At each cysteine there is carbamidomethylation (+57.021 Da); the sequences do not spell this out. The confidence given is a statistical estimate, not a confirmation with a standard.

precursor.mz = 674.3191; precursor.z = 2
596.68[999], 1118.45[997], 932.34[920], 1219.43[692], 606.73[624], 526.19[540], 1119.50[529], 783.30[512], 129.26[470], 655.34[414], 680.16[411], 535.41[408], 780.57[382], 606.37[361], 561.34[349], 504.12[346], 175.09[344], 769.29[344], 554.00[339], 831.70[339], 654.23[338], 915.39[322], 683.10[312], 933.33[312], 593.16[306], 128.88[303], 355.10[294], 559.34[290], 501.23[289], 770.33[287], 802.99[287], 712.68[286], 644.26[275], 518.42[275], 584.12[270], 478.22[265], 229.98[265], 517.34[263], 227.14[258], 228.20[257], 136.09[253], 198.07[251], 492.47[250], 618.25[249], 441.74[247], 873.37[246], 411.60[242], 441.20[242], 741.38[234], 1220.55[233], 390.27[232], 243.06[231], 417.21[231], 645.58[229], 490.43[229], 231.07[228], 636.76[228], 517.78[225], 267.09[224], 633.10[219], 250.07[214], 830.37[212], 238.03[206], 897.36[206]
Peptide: KTWYDQSTYR 99%
PTMs: none | Calculated mass: 1346.6255 Da | Bond coverage: 7 of 9 | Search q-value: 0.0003 | From protein: Glycoside hydrolase, family 57 (Tery_0045, Q11AB3) | Organism: Trichodesmium erythraeum | Residues whose order the peaks leave open: S7-Y9
Marked peaks: imm Y 136.09, y1 175.09, b2 229.98, b6++ 411.60, y4 526.19, y5 654.23, y6 769.29, y7 932.34, y7 iso1 933.33, y8 1118.45, y8 iso1 1119.50, y9 1219.43, y9 iso1 1220.55

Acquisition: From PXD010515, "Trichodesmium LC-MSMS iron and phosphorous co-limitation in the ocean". The material is from Trichodesmium erythraeum IMS101. Sample conditions: strain: IMS101. enzyme=trypsin. The spectra were recorded on Orbitrap Fusion. Fragment m/z values are accurate only to about 0.5.